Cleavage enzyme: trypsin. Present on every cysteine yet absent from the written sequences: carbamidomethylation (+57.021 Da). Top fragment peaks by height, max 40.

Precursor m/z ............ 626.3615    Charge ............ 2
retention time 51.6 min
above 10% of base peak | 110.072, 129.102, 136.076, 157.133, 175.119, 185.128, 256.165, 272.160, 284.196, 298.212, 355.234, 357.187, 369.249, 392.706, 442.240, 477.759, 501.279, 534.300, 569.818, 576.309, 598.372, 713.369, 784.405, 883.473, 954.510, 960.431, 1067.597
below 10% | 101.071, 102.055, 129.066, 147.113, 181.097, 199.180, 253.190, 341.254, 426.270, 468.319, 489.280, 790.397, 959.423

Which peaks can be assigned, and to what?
[(784.405, "y_7"), (713.369, "y_6"), (954.510, "y_9"), (883.473, "y_8"), (185.128, "b_2"), (576.309, "y_5"), (298.212, "b_3"), (369.249, "b_4"), (534.300, "y_10^2+"), (477.759, "y_9^2+"), (175.119, "y_1"), (110.072, "imm. H"), (355.234, "int AIAV"), (157.133, "a_2"), (357.187, "y_6^2+"), (442.240, "y_8^2+"), (256.165, "int AIA"), (392.706, "y_7^2+"), (569.818, "y_11^2+"), (1067.597, "y_10"), (284.196, "int IAV"), (489.280, "y_4"), (341.254, "a_4"), (101.071, "imm. Q"), (468.319, "b_5")]

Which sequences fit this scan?
LAIAVAHSSQVR
How sure: very high, 99%

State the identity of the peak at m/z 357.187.
The identity of the m/z 357.187 peak is y_6^2+: the last 6 residues (HSSQVR), charge 2+.

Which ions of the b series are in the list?
b2, b3, b4 and b5.